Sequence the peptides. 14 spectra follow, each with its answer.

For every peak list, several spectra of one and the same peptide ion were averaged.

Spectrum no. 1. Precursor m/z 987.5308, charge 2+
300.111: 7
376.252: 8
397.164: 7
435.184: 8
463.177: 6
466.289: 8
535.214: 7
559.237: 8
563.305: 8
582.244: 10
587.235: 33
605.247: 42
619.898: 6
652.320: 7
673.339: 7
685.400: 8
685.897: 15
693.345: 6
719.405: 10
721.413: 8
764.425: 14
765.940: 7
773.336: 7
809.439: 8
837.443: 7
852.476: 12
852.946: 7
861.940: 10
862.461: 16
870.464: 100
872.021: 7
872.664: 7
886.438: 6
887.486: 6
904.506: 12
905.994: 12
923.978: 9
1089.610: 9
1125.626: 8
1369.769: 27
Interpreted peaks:
- y3, 376.25
- y6, 719.41
- y8, 904.51
- y13, 1369.77
- y13^2+, 685.40
- y15^2+, 764.43
- y17^2+, 870.46
- y18^2+, 905.99
- b6, 605.25
- b8, 773.34
- b9, 886.44
- y8-NH3, 887.49
- y17-NH3^2+, 861.94
- b6-H2O, 587.24
- internal PDS, 300.11
- internal PALAI, 466.29
Best candidate: YAPDSAPALAINATIEKTK
Confidence: 99%
Modified residues: none; Formula: C88H144N22O29; Bonds covered: 9 of 18

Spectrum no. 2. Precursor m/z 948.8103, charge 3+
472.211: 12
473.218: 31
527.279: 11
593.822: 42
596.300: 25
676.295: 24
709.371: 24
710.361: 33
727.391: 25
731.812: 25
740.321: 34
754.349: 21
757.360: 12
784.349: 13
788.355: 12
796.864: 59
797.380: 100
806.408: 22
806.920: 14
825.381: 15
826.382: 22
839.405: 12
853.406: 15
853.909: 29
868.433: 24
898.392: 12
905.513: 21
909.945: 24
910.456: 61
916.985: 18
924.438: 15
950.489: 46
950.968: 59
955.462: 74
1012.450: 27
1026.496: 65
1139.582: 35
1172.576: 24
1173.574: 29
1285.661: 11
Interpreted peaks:
- y6, 710.36
- y7, 797.38
- y8, 868.43
- y9, 955.46
- y10, 1026.50
- y11, 1139.58
- y17^2+, 916.99
- b4, 472.21
- b8, 784.35
- b9, 898.39
- b10, 1012.45
Best candidate: WSPTGPGTNNPNQQLLLASASFDSTIK
Confidence: 90%
Modified residues: none; Formula: C125H194N34O42; Bonds covered: 10 of 26

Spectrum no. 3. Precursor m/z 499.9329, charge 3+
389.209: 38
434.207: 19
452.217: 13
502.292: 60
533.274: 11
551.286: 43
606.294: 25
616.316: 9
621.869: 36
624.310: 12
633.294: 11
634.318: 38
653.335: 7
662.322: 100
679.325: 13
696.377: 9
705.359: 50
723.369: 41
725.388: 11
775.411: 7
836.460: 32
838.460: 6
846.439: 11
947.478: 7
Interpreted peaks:
- y4, 389.21
- y5, 502.29
- y6, 662.32
- y8, 846.44
- y9, 947.48
- b4, 452.22
- b5, 551.29
- b7, 723.37
- b4-H2O, 434.21
- b5-H2O, 533.27
- b6-H2O, 634.32
- b7-H2O, 705.36
Best candidate: TVHNVTALC(cam)IGNAK
Confidence: 99%
Modified residues: carbamidomethylation on C9; Formula: C63H108N20O20S; Bonds covered: 7 of 13

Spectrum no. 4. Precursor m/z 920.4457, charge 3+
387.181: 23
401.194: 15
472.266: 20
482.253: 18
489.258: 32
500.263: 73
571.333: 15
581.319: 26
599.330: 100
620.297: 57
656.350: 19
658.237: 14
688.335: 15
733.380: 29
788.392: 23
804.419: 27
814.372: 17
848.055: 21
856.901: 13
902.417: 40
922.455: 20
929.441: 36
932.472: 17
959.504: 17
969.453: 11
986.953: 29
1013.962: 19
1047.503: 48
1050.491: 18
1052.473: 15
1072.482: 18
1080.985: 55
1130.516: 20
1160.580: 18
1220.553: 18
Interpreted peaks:
- y4, 489.26
- y5, 620.30
- y6, 733.38
- y7, 804.42
- y8, 932.47
- y9, 1047.50
- y10, 1160.58
- y12^2+, 688.34
- y16^2+, 929.44
- y17^2+, 986.95
- y18^2+, 1052.47
- y19^2+, 1080.99
- y20^2+, 1130.52
- b4, 387.18
- b5, 500.26
- b6, 599.33
- b7, 656.35
- b9, 902.42
- b5-H2O, 482.25
- b6-H2O, 581.32
- a5, 472.27
- a6, 571.33
- internal SEAL, 401.19
Best candidate: VSEALVGMDPQEQSQIDQAIMDLNK
Confidence: 99%
Modified residues: none; Formula: C115H191N31O43S2; Bonds covered: 14 of 24

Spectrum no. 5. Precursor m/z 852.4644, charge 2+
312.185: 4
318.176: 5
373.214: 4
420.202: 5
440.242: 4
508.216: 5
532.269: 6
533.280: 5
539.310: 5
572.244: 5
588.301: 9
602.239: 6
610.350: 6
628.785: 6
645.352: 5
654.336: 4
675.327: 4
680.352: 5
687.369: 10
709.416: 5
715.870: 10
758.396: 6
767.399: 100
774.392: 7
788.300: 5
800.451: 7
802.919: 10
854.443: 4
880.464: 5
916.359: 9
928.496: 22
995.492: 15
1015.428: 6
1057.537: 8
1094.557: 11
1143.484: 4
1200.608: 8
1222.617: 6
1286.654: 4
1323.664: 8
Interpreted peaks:
- y4, 420.20
- y5, 533.28
- y6, 680.35
- y8, 880.46
- y9, 995.49
- y10, 1094.56
- y11, 1222.62
- y12, 1323.66
- y15^2+, 802.92
- b6, 610.35
- b7, 709.42
- y14-H2O^2+, 758.40
- internal PIT, 312.19
- internal PITQ, 440.24
- internal PITQV, 539.31
- internal PITQVD, 654.34
Best candidate: VAPITQVDLSFLSEGK
Confidence: 99%
Modified residues: none; Formula: C77H126N18O25; Bonds covered: 9 of 15

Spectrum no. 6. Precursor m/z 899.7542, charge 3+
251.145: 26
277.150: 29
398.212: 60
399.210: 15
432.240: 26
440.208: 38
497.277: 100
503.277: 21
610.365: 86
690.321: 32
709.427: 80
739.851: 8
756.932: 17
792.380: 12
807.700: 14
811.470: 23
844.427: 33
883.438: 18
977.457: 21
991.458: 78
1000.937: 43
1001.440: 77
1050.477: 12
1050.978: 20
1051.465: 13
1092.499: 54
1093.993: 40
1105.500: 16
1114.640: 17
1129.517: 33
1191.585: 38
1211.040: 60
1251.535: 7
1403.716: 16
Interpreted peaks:
- y6, 690.32
- y8, 977.46
- y10, 1105.50
- y18^2+, 1000.94
- y19^2+, 1050.48
- y20^2+, 1093.99
- y21^2+, 1129.52
- y22^2+, 1211.04
- y22^3+, 807.70
- b2, 277.15
- b3, 440.21
- b7, 883.44
- b9-H2O, 1051.47
- y18^2+ isotope, 1001.44
- y19^2+ isotope, 1050.98
Best candidate: YLYASVWDASHIADGAWTGTYHGR
Confidence: 90%
Modified residues: none; Formula: C124H169N33O36; Bonds covered: 9 of 23

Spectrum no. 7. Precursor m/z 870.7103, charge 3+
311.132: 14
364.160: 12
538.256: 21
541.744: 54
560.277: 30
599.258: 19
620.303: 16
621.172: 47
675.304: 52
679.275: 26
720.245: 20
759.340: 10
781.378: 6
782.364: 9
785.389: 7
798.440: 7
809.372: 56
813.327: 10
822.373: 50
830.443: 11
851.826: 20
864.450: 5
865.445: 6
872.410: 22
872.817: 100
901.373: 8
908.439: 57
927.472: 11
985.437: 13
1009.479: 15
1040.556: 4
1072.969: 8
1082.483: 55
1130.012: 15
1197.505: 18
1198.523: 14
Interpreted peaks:
- y3, 364.16
- y5, 560.28
- y6, 675.30
- y7, 822.37
- y8, 985.44
- y9, 1082.48
- y9^2+, 541.74
- y10, 1197.51
- y10^2+, 599.26
- y11^2+, 679.28
- y14^2+, 851.83
- y15^2+, 901.37
- b2, 311.13
- b4, 538.26
- b7, 809.37
- b8, 908.44
- b9, 1009.48
- a7, 781.38
- y10 isotope, 1198.52
Best candidate: YFVQN(deam)GVVTDEC(cam)DPYFDPVGC(cam)K
Confidence: 98%
Modified residues: deamidation on N5, carbamidomethylation on C12 and carbamidomethylation on C21; Formula: C116H164N26O39S2; Bonds covered: 13 of 21

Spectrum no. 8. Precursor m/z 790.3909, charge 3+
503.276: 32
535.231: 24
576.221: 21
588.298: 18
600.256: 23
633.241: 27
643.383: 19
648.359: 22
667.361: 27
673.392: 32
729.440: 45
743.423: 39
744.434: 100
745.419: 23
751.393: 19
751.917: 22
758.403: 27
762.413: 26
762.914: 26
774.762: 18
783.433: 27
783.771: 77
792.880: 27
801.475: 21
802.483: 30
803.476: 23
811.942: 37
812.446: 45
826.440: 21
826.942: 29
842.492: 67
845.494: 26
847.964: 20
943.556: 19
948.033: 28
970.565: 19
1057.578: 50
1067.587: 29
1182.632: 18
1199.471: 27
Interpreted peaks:
- y5, 503.28
- y7, 729.44
- y10, 1057.58
- y12^2+, 667.36
- b4, 535.23
- b10, 1199.47
Best candidate: YEEIMSDPAYLDNVLLEGAVK
Confidence: 90%
Modified residues: none; Formula: C106H165N23O36S; Bonds covered: 6 of 20

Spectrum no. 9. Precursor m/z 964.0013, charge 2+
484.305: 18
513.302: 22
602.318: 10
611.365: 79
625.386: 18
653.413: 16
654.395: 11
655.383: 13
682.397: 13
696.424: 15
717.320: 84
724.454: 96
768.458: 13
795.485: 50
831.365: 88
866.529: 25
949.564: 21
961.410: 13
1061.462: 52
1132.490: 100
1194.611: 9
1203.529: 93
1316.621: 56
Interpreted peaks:
- y6, 717.32
- y7, 831.37
- y9, 1061.46
- y10, 1132.49
- y11, 1203.53
- y12, 1316.62
- b6, 611.37
- b7, 724.45
- b8, 795.49
- b9, 866.53
- b10-H2O, 949.56
Best candidate: VILADVIAATENPDC(cam)LGR
Confidence: 90%
Modified residues: carbamidomethylation on C15; Formula: C82H139N23O28S; Bonds covered: 6 of 17

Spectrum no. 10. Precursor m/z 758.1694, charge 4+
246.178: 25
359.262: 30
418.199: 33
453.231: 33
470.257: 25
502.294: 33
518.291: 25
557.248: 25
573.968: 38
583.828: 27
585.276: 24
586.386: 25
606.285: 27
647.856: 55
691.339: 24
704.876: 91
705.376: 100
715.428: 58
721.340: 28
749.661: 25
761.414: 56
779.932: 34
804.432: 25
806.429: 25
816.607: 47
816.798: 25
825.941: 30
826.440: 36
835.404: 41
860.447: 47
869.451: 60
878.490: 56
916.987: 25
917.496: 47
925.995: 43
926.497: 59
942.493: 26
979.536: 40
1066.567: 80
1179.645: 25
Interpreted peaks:
- y2, 246.18
- y3, 359.26
- y5, 586.39
- y6, 715.43
- y7, 878.49
- y8, 979.54
- y9, 1066.57
- y10, 1179.65
- b8^2+, 502.29
- b9^2+, 583.83
- b10^2+, 647.86
- b11^2+, 704.88
- b11^3+, 470.26
- b12^2+, 761.41
- b13^2+, 825.94
- b14^2+, 869.45
- b15^2+, 926.00
- b14-H2O^2+, 860.45
- b15-H2O^2+, 916.99
- b11^2+ isotope, 705.38
- b13^2+ isotope, 826.44
- b15-H2O^2+ isotope, 917.50
- b15^2+ isotope, 926.50
Best candidate: VKLRLETYYQNIESLLSTYENIIVK
Confidence: 99%
Modified residues: none; Formula: C139H225N33O42; Bonds covered: 15 of 24; Protein: Adenylate kinase, chloroplastic (ADK1, P43188); Species: Zea mays

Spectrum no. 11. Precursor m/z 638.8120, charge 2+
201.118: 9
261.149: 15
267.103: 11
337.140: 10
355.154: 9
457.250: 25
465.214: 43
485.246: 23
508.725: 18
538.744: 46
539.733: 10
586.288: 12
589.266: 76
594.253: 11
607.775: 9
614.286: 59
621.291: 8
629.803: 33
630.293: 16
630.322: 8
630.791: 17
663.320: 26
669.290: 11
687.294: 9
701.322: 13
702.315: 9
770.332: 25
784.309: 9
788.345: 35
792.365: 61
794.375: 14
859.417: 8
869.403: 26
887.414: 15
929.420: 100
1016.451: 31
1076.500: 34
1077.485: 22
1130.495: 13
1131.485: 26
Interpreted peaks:
- y2, 261.15
- y6, 663.32
- y7, 792.37
- y8, 929.42
- y8^2+, 465.21
- y9, 1076.50
- y9^2+, 538.74
- y10^2+, 589.27
- b2, 201.12
- b4, 485.25
- b5, 614.29
- b6, 701.32
- b7, 788.35
- b8, 887.41
- b9, 1016.45
- b9^2+, 508.73
- b10, 1130.50
- b7-H2O, 770.33
- b8-H2O, 869.40
- a4, 457.25
- a5, 586.29
- a8, 859.42
- p-H2O^2+, 629.80
- p-NH3^2+, 630.29
- internal HE, 267.10
- p-NH3^2+ isotope, 630.79
- b6 isotope, 702.32
Best candidate: VTFHESSVENK
Confidence: 99%
Modified residues: none; Formula: C55H85N15O20; Bonds covered: 10 of 10

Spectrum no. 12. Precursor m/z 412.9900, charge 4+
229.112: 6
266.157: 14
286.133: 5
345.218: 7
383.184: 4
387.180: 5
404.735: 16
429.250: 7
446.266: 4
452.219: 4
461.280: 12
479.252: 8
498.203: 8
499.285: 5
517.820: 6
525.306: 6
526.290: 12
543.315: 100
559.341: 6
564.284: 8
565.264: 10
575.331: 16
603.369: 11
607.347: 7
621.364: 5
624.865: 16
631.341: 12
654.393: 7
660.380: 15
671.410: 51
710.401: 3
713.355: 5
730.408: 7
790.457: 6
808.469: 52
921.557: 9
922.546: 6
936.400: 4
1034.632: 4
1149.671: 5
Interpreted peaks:
- y3, 345.22
- y4, 446.27
- y5, 543.32
- y6, 671.41
- y7, 808.47
- y7^2+, 404.74
- y8, 921.56
- y8^2+, 461.28
- y9, 1034.63
- y9^2+, 517.82
- y10, 1149.67
- y10^2+, 575.33
- y11^2+, 624.87
- y12^2+, 660.38
- b2, 229.11
- y5-H2O, 525.31
- y5-NH3, 526.29
- y6-NH3, 654.39
- y7-H2O, 790.46
- b4-H2O, 383.18
- internal HK, 266.16
- internal AVD, 286.13
- internal TAVD, 387.18
- internal DLIH, 479.25
- y8 isotope, 922.55
Best candidate: VETAVDLIHKPTGIR
Confidence: 99%
Modified residues: none; Formula: C73H125N21O22; Bonds covered: 11 of 14

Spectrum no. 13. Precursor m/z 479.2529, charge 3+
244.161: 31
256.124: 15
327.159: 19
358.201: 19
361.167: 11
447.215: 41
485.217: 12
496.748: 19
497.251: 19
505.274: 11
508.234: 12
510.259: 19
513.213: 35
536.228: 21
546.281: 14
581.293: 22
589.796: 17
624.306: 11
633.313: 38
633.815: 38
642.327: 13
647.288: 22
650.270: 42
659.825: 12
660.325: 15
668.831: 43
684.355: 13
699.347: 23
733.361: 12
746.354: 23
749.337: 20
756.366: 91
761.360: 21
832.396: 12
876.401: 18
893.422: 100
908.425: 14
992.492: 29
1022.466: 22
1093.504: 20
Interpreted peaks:
- y2, 244.16
- y3, 358.20
- y4, 505.27
- y5, 642.33
- y6, 699.35
- y7, 756.37
- y8, 893.42
- y8^2+, 447.22
- y9, 992.49
- y9^2+, 496.75
- y10^2+, 546.28
- y11^2+, 589.80
- y12^2+, 633.31
- y13^2+, 668.83
- y8-NH3, 876.40
- y12-H2O^2+, 624.31
- y13-H2O^2+, 659.83
- y13-NH3^2+, 660.33
- b4-H2O, 327.16
- y9^2+ isotope, 497.25
- y12^2+ isotope, 633.82
Best candidate: VASSVVHGGHFNPK
Confidence: 99%
Modified residues: none; Formula: C64H98N20O18; Bonds covered: 12 of 13

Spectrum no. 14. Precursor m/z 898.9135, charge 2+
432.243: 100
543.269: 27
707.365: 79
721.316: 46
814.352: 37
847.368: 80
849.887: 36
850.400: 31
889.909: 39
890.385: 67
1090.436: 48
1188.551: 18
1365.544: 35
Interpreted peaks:
- y4, 432.24
- y6, 707.37
- y10, 1188.55
- b8, 847.37
- b10, 1090.44
- b12, 1365.54
- y5-NH3, 543.27
- p-H2O^2+, 889.91
- p-NH3^2+, 890.39
Best candidate: VAADHDTHQDFQPTSK
Confidence: 90%
Modified residues: none; Formula: C76H113N23O28; Bonds covered: 4 of 15

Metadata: The sample under study is from Zea mays. Spectra were acquired by CID fragmentation.